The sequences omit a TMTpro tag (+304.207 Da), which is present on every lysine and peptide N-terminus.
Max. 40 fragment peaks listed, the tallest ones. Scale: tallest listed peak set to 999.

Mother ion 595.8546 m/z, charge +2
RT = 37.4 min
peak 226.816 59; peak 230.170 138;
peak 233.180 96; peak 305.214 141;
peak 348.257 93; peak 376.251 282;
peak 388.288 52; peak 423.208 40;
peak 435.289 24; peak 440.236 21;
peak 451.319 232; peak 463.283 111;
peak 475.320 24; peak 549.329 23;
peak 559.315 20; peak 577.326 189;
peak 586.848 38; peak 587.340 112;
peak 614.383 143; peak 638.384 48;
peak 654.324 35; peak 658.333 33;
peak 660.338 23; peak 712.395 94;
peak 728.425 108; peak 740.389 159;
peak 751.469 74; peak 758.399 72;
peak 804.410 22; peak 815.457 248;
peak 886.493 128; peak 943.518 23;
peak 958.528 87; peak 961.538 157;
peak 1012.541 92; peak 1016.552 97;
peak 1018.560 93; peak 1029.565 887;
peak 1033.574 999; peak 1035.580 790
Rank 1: AVYLHQR, highly likely
Formula: C48[13C]7H88N14[15N]2O13
Calculated monoisotopic mass: 1189.6892 Da
Matched intensity: 18%
Bond coverage: 4 of 6
Precursor neutral mass: 1189.695 Da
Order taken from the database: H5-R7
Ion assignments: b1 376.251 | y6 815.457 | cleaved tag 305.214 | prec-NH3 2+ 587.340 | a1 348.257 | b4 751.469 | b3 638.384 | y3-NH3 423.208 | prec-H2O 2+ 586.848 | b2 475.320 | y3 440.236

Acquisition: Proteins were subjected to digestion with trypsin. Spectrometer: Orbitrap Fusion Lumos.